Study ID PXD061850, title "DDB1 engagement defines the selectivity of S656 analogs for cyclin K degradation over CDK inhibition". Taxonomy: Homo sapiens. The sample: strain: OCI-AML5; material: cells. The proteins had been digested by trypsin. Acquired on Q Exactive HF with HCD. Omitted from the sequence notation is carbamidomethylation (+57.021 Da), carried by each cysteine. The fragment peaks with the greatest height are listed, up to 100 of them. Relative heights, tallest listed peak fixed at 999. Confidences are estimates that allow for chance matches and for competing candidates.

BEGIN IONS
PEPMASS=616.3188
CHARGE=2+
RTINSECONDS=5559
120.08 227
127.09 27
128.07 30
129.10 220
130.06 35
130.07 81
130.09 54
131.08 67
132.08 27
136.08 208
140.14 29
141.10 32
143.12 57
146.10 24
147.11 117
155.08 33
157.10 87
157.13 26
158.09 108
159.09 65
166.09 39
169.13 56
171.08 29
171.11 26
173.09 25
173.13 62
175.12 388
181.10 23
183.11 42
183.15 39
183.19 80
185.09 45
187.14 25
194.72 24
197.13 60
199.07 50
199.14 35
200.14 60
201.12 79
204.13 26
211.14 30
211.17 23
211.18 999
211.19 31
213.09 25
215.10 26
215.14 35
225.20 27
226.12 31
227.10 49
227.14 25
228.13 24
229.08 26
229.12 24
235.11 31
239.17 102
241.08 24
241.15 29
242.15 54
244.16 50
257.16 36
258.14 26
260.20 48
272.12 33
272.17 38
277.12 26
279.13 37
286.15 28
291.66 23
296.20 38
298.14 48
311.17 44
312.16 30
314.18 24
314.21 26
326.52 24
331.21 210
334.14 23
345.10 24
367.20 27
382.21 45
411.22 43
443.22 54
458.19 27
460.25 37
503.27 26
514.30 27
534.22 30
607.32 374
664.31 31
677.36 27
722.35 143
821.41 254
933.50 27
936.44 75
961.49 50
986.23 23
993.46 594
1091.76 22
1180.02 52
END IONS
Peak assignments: 175.12 [y1+ +R] | 331.21 [y3+ +GV] | 460.25 [y4+ +E] | 607.32 [y5+ +F] | 722.35 [y6+ +D] | 821.41 [y7+ +V] | 936.44 [y8+ +D] | 993.46 [y9+ +G] | 239.17 [b2+ +[Delta:H(2)C(2)]-LV] | 296.20 [b3+ +G] | 411.22 [b4+ +D] | 158.09 [y1-NH3+] | 257.16 [y2-NH3+] | 314.18 [y3-NH3+] | 443.22 [y4-NH3+] | 211.18 [a2+] | 129.10 [int VG-CO] | 157.10 [int VG] | 215.10 [int DV] | 272.12 [int VGD] | 277.12 [int FE] | 334.14 [int FEG] | 120.08 [F immonium]
Candidate sequences:
  [Delta:H(2)C(2)]-LVGDVDFEGVR (prob. 0.90)
Modified residues: an acetaldehyde adduct on the N-terminus; Monoisotopic mass: 1230.6245 Da; Mass error: -1.1 ppm; Explained intensity: 57%; Backbone bonds with an ion: 8 of 10; From protein: Bifunctional methylenetetrahydrofolate dehydrogenase/cyclohydrolase, mitochondrial (MTHFD2, P13995); Taxon: Homo sapiens